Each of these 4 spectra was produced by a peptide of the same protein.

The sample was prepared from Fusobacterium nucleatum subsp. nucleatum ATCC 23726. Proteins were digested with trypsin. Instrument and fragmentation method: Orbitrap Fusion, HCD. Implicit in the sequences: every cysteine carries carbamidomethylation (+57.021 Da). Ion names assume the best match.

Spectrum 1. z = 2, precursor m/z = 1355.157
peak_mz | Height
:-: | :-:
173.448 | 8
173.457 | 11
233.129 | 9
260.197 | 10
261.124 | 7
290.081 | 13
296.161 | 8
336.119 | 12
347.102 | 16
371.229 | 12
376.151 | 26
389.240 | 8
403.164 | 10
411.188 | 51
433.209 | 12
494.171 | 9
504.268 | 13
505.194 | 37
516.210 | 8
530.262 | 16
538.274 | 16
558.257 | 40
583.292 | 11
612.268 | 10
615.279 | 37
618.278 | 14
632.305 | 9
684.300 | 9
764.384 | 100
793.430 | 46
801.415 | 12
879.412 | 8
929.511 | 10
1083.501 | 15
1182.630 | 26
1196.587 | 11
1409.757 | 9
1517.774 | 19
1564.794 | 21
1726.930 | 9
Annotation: internal PY-CO = 233.129, y2 = 260.197, internal PY = 261.124, internal CE = 290.081, b3 = 296.161, internal GCE = 347.102, y3-H2O = 371.229, internal DPY = 376.151, y3 = 389.240, internal CEI = 403.164, b4 = 411.188, internal LDFG = 433.209, internal FGCE = 494.171, y4 = 504.268, internal PYDE = 505.194, a5 = 530.262, b5 = 558.257, b6 = 615.279, internal PYDEI = 618.278, y6 = 764.384, y7 = 879.412, y9 = 1083.501, y10 = 1196.587, y14 = 1564.794
Interpretation: [Gln->pyro-Glu]-QALDFGCEIKPATVLGFDPYDEIK
Estimated confidence: 99%

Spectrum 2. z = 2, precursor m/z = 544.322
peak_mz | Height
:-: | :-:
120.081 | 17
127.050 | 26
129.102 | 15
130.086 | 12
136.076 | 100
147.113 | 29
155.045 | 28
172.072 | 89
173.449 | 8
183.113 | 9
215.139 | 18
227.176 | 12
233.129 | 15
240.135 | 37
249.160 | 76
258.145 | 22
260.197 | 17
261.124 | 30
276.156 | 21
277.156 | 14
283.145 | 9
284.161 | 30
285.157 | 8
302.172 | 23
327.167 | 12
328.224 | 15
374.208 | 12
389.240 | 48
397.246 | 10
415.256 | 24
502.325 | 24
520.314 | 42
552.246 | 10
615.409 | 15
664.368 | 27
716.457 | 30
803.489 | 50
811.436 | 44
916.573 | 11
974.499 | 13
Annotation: y1-H2O = 129.102, y1-NH3 = 130.086, y1 = 147.113, b2-NH3 = 155.045, b2 = 172.072, y2-H2O = 258.145, y2 = 276.156, internal LST-H2O = 284.161, b3 = 285.157, internal LST = 302.172, internal TLI = 328.224, y3 = 389.240, internal LSTL = 415.256, y4 = 502.325, y5 = 615.409, y6 = 716.457, y7 = 803.489, y8 = 916.573
Interpretation: GNLSTLILEK
Estimated confidence: 99%

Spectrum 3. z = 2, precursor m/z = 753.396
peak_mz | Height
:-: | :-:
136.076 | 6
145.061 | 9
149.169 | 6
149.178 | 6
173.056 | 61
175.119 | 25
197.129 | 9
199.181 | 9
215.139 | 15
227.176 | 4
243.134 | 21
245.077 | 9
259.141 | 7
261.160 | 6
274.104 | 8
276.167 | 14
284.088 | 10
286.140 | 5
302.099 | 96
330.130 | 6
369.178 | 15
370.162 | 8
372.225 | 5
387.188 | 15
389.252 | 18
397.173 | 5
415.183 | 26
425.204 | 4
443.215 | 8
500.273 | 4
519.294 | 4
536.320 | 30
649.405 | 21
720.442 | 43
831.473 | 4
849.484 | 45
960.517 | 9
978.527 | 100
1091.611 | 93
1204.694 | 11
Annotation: a2 = 145.061, b2 = 173.056, y1 = 175.119, internal LT-H2O = 197.129, internal II-CO = 199.181, internal LT = 215.139, internal II = 227.176, internal EI = 243.134, internal DE = 245.077, y2-NH3 = 259.141, internal LF = 261.160, a3 = 274.104, y2 = 276.167, b3-H2O = 284.088, b3 = 302.099, internal EEA = 330.130, y3-NH3 = 372.225, a4 = 387.188, y3 = 389.252, b4-H2O = 397.173, b4 = 415.183, internal IEEA = 443.215, y4-NH3 = 519.294, y4 = 536.320, y5 = 649.405, y6 = 720.442, y7-H2O = 831.473, y7 = 849.484, y8-H2O = 960.517, y8 = 978.527, y9 = 1091.611, y10 = 1204.694
Interpretation: GDEIIEEALFLTR
Estimated confidence: 99%

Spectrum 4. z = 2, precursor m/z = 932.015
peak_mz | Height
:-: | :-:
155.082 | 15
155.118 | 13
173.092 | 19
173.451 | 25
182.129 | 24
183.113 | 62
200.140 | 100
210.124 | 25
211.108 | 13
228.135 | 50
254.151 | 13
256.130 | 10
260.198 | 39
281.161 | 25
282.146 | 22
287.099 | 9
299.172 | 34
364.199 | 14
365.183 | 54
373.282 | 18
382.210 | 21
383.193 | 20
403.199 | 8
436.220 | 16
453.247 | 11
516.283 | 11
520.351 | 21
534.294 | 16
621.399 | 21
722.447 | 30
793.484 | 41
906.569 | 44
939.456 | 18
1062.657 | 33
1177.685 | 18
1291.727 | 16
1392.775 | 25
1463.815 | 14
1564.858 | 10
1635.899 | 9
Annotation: internal AT-H2O = 155.082, internal AT = 173.092, a2 = 200.140, b2-H2O = 210.124, b2-NH3 = 211.108, b2 = 228.135, y2 = 260.198, b3-H2O = 281.161, b3-NH3 = 282.146, internal NDG = 287.099, b3 = 299.172, y3 = 373.282, b4-H2O = 382.210, b4-NH3 = 383.193, b5-H2O = 453.247, y4 = 520.351, y5 = 621.399, y6 = 722.447, y7 = 793.484, y8 = 906.569, b10-H2O = 939.456, y10 = 1062.657, y11 = 1177.685, y12 = 1291.727, y13 = 1392.775, y14 = 1463.815, y15 = 1564.858, y16 = 1635.899
Interpretation: QVATATNDGVIATTFILK
Estimated confidence: 99%

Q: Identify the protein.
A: Pyridine nucleotide-disulfide oxidoreductase (trxB2, D5RD10).

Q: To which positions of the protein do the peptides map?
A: GNLSTLILEK (26-35), QALDFGCEIKPATVLGFDPYDEIK (69-92), GDEIIEEALFLTR (153-165), QVATATNDGVIATTFILK (282-299).

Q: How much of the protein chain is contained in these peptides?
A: In residues: 65 of 307, or 21%.